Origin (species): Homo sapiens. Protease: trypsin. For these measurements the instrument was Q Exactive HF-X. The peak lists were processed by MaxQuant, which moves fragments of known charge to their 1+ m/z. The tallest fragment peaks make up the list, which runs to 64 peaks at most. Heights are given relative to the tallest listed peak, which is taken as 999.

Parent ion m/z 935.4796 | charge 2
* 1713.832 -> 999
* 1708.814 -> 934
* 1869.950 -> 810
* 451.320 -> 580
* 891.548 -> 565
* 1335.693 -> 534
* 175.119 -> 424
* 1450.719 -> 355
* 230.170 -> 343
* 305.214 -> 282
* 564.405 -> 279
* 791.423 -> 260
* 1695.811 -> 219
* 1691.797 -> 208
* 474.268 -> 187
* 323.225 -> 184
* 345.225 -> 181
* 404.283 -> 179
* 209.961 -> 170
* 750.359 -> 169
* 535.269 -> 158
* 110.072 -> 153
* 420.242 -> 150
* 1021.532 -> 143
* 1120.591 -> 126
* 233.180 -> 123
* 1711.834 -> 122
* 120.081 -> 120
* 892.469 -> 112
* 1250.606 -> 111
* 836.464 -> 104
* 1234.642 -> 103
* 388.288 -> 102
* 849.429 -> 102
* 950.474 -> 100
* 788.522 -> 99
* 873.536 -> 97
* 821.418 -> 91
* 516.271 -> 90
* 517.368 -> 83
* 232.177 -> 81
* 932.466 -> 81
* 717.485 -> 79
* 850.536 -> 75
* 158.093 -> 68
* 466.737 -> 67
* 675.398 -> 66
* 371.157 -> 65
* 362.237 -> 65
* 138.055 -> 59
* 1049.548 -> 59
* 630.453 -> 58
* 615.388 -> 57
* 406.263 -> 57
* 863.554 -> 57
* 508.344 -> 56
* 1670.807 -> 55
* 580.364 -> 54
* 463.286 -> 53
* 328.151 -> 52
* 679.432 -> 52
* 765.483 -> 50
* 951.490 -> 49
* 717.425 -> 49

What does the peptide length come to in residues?
Length: 14 residues.

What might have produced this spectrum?
[TMTpro]-DDTNVTVAFEEAVR (confidence 0.99)

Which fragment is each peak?
175.119: y1
345.225: y3
474.268: y4
821.418: y7
1021.532: y9
1234.642: y11
1335.693: y12
1450.719: y13
420.242: b1
535.269: b2
750.359: b4
849.429: b5
950.474: b6
1049.548: b7
1120.591: b8
158.093: y1-NH3
932.466: b6-H2O
1869.950: parent
120.081: imm. F
305.214: tag ion

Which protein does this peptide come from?
Ras-related protein Rab-9B (RAB9B, Q9NP90), residues 157 to 170.

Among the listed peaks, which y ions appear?
y1, y3, y4, y7, y9, y11, y12 and y13.

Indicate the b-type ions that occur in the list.
b1, b2, b4, b5, b6, b7 and b8.

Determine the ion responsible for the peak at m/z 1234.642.
You are looking at y11 at m/z 1234.642, which corresponds to the last 11 residues (NVTVAFEEAVR), charge 1+.